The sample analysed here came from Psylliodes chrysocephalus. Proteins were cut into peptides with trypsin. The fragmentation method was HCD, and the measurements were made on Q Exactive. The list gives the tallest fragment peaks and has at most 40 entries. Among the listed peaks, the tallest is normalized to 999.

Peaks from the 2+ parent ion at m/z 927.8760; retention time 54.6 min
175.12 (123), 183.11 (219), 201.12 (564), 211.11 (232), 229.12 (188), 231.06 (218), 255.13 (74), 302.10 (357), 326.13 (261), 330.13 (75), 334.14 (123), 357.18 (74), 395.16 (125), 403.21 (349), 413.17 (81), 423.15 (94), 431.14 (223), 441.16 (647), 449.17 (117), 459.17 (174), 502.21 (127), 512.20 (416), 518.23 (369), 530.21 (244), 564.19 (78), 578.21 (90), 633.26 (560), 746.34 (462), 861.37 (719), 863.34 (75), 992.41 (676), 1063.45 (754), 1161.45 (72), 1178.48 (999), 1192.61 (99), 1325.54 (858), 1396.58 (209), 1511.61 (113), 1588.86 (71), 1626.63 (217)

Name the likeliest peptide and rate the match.
EVDDAFDAMDIDDNNR [firm, 99%]

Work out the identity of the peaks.
y1	175.12
y3	403.21
y4	518.23
y5	633.26
y6	746.34
y7	861.37
y8	992.41
y9	1063.45
y10	1178.48
y11	1325.54
y12	1396.58
y13	1511.61
y14	1626.63
b2	229.12
b4	459.17
b5	530.21
b8	863.34
y10-NH3	1161.45
b2-H2O	211.11
b3-H2O	326.13
b4-H2O	441.16
b5-H2O	512.20
a2	201.12
a5	502.21
int DD	231.06
int DDA	302.10
int VDD	330.13
int DAF	334.14
int DDAF	449.17